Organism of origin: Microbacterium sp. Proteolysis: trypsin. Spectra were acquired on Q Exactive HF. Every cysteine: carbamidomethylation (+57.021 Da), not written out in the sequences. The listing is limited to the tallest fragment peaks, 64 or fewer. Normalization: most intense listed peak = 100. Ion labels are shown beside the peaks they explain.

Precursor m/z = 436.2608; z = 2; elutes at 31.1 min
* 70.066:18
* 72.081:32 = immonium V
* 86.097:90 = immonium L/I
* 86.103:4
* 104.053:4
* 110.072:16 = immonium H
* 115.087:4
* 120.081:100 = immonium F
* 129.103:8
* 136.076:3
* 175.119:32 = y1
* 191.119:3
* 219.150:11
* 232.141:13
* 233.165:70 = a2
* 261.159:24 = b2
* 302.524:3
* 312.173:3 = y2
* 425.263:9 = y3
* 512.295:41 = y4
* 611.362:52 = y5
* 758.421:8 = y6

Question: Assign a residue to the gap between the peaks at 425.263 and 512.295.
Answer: Gap: 87.032 | Match: serine (S) | Residue mass: 87.032

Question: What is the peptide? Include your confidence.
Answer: LFVSLHR (99%)

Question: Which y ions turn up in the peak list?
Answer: y1, y2, y3, y4, y5 and y6.

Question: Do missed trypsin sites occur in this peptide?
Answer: None.

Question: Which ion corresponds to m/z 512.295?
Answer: m/z 512.295 = y4; the last 4 residues (SLHR), charge 1+.

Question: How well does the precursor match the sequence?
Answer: Calculated m/z: 436.2611; error: -0.6 ppm.